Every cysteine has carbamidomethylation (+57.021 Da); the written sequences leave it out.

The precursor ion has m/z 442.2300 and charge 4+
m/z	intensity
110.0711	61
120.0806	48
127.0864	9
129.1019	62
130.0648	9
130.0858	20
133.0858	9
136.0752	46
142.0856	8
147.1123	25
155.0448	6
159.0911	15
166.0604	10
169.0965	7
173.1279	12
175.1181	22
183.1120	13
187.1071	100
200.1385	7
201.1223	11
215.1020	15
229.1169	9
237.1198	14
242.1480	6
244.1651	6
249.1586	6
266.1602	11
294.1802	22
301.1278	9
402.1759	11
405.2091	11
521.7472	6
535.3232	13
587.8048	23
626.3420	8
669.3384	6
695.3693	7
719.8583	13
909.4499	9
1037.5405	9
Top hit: LDVTYHKNEMLQFK
Match confidence: 99%
Molecular formula: C80H124N20O23S
Explained intensity: 76%
Bond coverage: 9 of 13
Residues whose order the peaks leave open: L1-D2, N8-M10, L11-Q12
Fragment matches: H immonium at 110.0711, F immonium at 120.0806, y_1-H2O at 129.1019, y_1-NH3 at 130.0858, Y immonium at 136.0752, y_1 at 147.1123, int DV-CO at 187.1071, a_2 at 201.1223, int DV at 215.1020, b_2 at 229.1169, int LQ at 242.1480, int HK at 266.1602, y_2 at 294.1802, int YH at 301.1278, int TYH at 402.1759, y_3-NH3 at 405.2091, y_4 at 535.3232, y_9++ at 587.8048, y_10++ at 669.3384, y_11++ at 719.8583, y_7 at 909.4499, y_8 at 1037.5405

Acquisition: Taxon: Homo sapiens. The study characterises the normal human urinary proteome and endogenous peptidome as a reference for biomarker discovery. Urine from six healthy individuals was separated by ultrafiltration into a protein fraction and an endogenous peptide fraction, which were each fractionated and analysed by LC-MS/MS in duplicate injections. Experimental condition: material: urine; clinical group: healthy; extract: protein fraction (ultrafiltration retentate, digested); fraction: fraction 7-9; method: LC-MS/MS, Q Exactive. These are HCD spectra.